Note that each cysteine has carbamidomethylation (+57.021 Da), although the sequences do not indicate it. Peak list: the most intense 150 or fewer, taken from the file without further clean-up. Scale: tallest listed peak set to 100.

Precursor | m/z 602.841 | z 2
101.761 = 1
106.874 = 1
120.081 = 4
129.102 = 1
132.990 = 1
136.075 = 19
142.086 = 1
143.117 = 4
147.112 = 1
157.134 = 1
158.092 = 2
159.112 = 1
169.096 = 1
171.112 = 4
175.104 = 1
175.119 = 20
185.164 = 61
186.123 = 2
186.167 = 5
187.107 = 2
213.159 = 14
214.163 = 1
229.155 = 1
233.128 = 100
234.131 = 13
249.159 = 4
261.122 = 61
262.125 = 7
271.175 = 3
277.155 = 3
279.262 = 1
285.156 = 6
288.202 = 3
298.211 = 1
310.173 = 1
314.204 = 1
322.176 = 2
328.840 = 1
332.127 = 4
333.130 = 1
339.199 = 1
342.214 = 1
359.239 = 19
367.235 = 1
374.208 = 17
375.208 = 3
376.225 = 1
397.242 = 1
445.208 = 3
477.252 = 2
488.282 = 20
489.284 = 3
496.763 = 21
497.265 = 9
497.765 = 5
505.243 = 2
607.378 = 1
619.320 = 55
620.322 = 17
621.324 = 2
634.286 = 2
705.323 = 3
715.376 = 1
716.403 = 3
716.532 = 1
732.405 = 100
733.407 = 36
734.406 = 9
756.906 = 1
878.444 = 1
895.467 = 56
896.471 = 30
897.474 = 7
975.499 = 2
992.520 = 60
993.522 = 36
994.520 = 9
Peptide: LVPYLMEAIR [very high]
Modified residues: none | Chemical formula: C56H93N13O14S | Calculated monoisotopic mass: 1203.6686 Da | Observed mass: 1203.667 Da
Fragment ions: internal-PY-CO at 233.128, y6 at 732.405, a2 at 185.164, internal-PY at 261.122, y8 at 992.520, y7 at 895.467, y5 at 619.320, y8 isotope at 993.522, y6 isotope at 733.407, y7 isotope at 896.471, y8++ at 496.763, y1 at 175.119, y4 at 488.282, y3 at 359.239, imm(Y) at 136.075, internal-PYL at 374.208, y5 isotope at 620.322, b2 at 213.159, internal-PY-CO isotope at 234.131, y8 2nd isotope at 994.520, y8++ isotope at 497.265, y6 2nd isotope at 734.406, internal-PY isotope at 262.125, y7 2nd isotope at 897.474, a2 isotope at 186.167, y8++ 2nd isotope at 497.765, internal-MEA at 332.127, internal-YL-CO at 249.159, internal-LMEA at 445.208, y4 isotope at 489.284, y2 at 288.202, internal-PYL isotope at 375.208, y2-NH3 at 271.175, internal-PYLMEA at 705.323, internal-YL at 277.155, y8-NH3 at 975.499, internal-PYLME at 634.286, y5 2nd isotope at 621.324, internal-PYLM at 505.243, y1-NH3 at 158.092, y6-NH3 at 715.376, y3-NH3 at 342.214, b2 isotope at 214.163, y7-NH3 at 878.444, internal-MEA isotope at 333.130

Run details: The biological material was derived from Homo sapiens. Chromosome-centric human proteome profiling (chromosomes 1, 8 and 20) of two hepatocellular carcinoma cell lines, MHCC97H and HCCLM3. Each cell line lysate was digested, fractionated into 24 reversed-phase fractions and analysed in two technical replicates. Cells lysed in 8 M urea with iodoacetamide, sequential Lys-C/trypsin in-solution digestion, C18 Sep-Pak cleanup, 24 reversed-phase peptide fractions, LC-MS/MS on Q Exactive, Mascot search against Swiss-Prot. Conditions of this sample: run type: fraction series; strain: HCCLM3; material: cells; health: hepatocellular carcinoma; method: Q Exactive, data-dependent LC-MS/MS. Fragmentation method: HCD.